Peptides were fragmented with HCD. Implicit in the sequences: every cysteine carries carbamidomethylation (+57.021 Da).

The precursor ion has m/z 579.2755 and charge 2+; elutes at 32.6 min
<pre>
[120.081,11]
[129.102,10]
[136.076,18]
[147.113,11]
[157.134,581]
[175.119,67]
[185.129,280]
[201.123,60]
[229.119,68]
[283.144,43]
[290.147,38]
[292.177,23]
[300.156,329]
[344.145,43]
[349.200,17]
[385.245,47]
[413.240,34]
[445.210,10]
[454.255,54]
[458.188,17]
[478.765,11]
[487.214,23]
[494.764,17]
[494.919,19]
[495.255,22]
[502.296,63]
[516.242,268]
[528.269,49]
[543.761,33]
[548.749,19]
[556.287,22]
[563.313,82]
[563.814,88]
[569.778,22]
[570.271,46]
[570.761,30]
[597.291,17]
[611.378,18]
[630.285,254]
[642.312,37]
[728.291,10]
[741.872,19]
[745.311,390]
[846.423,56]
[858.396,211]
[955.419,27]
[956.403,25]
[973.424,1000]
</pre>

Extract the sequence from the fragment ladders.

For the precursor at m/z 579.2755 in charge state 2+, the neutral mass is 1156.536 Da.

The y-ion series, read from the C-terminus, with a start of 19.018 (water plus a proton):
y1 175.119: +156.101 = R
y2 290.147: +115.028 = D
y4 516.242: +226.095 = possibly E + P
y5 630.285: +114.043 = N
y6 745.311: +115.026 = D
y7 858.396: +113.085 = L/I
y8 973.424: +115.028 = D
Spacing between the final y ion and MH+: 184.12 = possibly A + L/I

b ladder, read from the N-terminal end, beginning with a proton (1.007):
b2 185.129: +184.122 = possibly A + L/I
b3 300.156: +115.027 = D
b4 413.240: +113.084 = L/I
b5 528.269: +115.029 = D
b6 642.312: +114.043 = N

What the steps support is {184.122}DLDN{226.095}DR; they leave the rest open. I and L are not distinguished.

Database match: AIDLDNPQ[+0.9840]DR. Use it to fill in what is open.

The gap of 184.122 is AI, calculated 184.121.
The gap of 226.095 is PQ[+0.9840], calculated 226.095.
Peptide mass: 1156.536 Da (calculated).

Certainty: 0.99
Fragment assignments: 157.134 = a2+; 175.119 = y1+; 185.129 = b2+; 201.123 = ID-CO internal; 229.119 = ID internal; 290.147 = y2+; 300.156 = b3+; 344.145 = DLD internal; 385.245 = a4+; 413.240 = b4+; 458.188 = DLDN internal; 487.214 = y8++; 516.242 = y4+; 528.269 = b5+; 543.761 = y9++; 570.271 = p-H2O++; 570.761 = p-NH3++; 630.285 = y5+; 642.312 = b6+; 728.291 = y6-NH3+; 745.311 = y6+; 858.396 = y7+; 955.419 = y8-H2O+; 956.403 = y8-NH3+; 973.424 = y8+